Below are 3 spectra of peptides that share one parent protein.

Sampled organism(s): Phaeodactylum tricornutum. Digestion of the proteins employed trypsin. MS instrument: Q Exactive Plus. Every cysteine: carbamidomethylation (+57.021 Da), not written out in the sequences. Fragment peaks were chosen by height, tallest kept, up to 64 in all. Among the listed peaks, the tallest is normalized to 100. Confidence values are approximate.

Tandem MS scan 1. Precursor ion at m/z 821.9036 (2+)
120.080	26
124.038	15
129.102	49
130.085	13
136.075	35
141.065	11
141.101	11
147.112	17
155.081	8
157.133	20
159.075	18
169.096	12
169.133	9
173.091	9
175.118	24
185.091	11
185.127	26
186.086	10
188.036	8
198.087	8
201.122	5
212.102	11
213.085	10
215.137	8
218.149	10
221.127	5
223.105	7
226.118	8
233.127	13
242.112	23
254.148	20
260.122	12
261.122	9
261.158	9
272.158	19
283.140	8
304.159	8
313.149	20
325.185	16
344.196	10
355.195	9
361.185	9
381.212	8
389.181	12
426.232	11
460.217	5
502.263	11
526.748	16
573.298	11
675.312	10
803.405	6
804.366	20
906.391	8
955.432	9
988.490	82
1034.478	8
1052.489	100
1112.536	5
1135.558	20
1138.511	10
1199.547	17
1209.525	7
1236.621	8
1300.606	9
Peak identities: 147.112 -> y1+ +K, 218.149 -> y2+ +A, 955.432 -> y9+, 1052.489 -> y10+ +P, 526.748 -> y10++, 1199.547 -> y11+ +F, 1300.606 -> y12+ +T, 185.127 -> b2+ +LA, 272.158 -> b3+ +S, 129.102 -> y1-H2O+, 130.085 -> y1-NH3+, 201.122 -> y2-NH3+, 988.490 -> y10-CH4SO+, 1034.478 -> y10-H2O+, 1135.558 -> y11-CH4SO+, 254.148 -> b3-H2O+, 325.185 -> b4-H2O+, 426.232 -> b5-H2O+, 573.298 -> b6-H2O+, 157.133 -> a2+, 242.112 -> int SAT-H2O, 260.122 -> int SAT, 120.080 -> Imm-F
Ranking:
#1 LASATFPSTTM(ox)ATEAK | very strong

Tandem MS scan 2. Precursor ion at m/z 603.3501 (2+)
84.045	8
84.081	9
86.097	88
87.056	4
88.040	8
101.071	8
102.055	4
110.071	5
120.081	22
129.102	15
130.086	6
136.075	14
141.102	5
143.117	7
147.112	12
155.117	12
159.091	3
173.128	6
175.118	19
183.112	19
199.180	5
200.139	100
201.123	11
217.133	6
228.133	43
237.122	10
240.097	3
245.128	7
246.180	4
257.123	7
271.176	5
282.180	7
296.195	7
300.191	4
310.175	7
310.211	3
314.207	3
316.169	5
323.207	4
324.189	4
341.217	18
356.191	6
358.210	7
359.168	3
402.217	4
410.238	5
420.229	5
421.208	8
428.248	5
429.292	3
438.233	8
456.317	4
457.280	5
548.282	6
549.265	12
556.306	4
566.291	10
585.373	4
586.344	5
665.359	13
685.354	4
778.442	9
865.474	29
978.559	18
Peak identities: 147.112 -> y1+ +K, 310.175 -> y2+ +Y, 438.233 -> y3+ +Q, 566.291 -> y4+ +Q, 665.359 -> y5+ +V, 778.442 -> y6+ +L, 865.474 -> y7+ +S, 978.559 -> y8+ +L, 228.133 -> b2+ +NL, 341.217 -> b3+ +L, 428.248 -> b4+ +S, 129.102 -> y1-H2O+, 130.086 -> y1-NH3+, 421.208 -> y3-NH3+, 548.282 -> y4-H2O+, 549.265 -> y4-NH3+, 323.207 -> b3-H2O+, 324.189 -> b3-NH3+, 410.238 -> b4-H2O+, 87.056 -> a1+, 200.139 -> a2+, 173.128 -> int LS-CO, 183.112 -> int LS-H2O, 201.123 -> int LS, 257.123 -> int QQ, 282.180 -> int SLV-H2O, 296.195 -> int LLS-H2O, 300.191 -> int SLV, 314.207 -> int LLS, 356.191 -> int VQQ, 84.045 -> Imm-Q-NH3, 84.081 -> Imm-K-NH3, 86.097 -> Imm-L/I, 101.071 -> Imm-Q, 136.075 -> Imm-Y
Ranking:
#1 NLLSLVQQYK | very strong

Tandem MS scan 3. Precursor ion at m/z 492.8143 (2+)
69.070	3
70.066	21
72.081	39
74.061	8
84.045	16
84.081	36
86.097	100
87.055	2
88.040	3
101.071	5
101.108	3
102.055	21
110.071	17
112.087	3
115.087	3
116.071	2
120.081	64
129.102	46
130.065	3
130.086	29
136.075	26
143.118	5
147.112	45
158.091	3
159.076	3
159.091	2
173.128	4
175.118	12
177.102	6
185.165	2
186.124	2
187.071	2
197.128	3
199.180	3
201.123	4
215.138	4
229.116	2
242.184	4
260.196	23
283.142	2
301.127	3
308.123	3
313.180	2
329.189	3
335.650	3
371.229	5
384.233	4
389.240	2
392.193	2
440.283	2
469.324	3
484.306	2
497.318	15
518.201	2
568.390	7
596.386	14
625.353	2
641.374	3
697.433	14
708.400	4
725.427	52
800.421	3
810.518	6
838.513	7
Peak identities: 147.112 -> y1+ +K, 260.196 -> y2+ +L, 389.240 -> y3+ +E, 384.233 -> b3+ +RLN, 497.318 -> b4+ +L, 596.386 -> b5+ +V, 725.427 -> b6+ +E, 838.513 -> b7+ +L, 129.102 -> y1-H2O+, 130.086 -> y1-NH3+, 242.184 -> y2-H2O+, 371.229 -> y3-H2O+, 708.400 -> b6-NH3+, 469.324 -> a4+, 568.390 -> a5+, 697.433 -> a6+, 810.518 -> a7+, 201.123 -> int VE-CO, 229.116 -> int VE, 440.283 -> int LNLV, 72.081 -> Imm-V, 84.045 -> Imm-E-H2O, 84.081 -> Imm-K-NH3, 86.097 -> Imm-L/I, 87.055 -> Imm-N, 101.108 -> Imm-K, 102.055 -> Imm-E, 112.087 -> Imm-R-NH3
Ranking:
#1 RLNLVELK | very strong

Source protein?
tyrosine--tRNA ligase (PHATRDRAFT_45368, B7FXF6).

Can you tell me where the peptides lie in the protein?
LASATFPSTTMATEAK (24-39), NLLSLVQQYK (435-444), RLNLVELK (458-465).

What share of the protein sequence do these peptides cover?
Residues covered: 34; residues in the protein: 791; coverage: 4%.